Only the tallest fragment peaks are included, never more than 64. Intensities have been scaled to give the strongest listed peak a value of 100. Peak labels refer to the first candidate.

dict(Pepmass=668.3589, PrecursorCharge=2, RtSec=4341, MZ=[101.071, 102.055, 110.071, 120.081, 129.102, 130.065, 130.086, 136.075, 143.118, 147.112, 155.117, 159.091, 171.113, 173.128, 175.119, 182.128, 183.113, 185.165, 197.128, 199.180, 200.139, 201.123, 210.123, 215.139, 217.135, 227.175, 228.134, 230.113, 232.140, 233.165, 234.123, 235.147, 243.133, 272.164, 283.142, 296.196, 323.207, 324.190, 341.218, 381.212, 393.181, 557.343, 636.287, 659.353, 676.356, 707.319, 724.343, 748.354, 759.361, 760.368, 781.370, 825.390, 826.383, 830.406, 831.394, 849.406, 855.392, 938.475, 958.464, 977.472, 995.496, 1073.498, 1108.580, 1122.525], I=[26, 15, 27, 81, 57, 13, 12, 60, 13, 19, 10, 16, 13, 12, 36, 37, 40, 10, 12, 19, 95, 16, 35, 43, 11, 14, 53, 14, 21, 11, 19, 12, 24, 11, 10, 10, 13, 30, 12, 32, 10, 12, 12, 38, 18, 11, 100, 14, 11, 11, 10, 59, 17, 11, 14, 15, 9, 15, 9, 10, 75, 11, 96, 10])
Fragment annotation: 101.071 a1, 120.081 imm(F), 143.118 internal LG-CO, 171.113 internal LG, 175.119 y1, 197.128 internal LT-H2O, 200.139 a2, 210.123 b2-H2O, 215.139 internal LT, 228.134 b2, 323.207 b3-H2O, 324.190 b3-NH3, 341.218 b3, 381.212 b4-NH3, 659.353 precursor-H2O++, 707.319 y6-NH3, 724.343 y6, 825.390 y7, 938.475 y8, 995.496 y9, 1108.580 y10
Best hit: QVLGLTPSFSMR
P(correct): 0.99
Alternative assignments: nothing close
Theoretical neutral mass: 1334.7017 Da
Share of listed intensity explained: 55%
Cleavages seen: 6 of 11
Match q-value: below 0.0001
Species: Nasonia vitripennis
Residues the ladder does not order: Q1-V2, P7-M11

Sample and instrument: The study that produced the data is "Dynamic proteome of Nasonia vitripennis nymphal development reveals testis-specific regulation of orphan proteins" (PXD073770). Derived from Nasonia vitripennis. The digestion used trypsin. The data come from Q Exactive HF.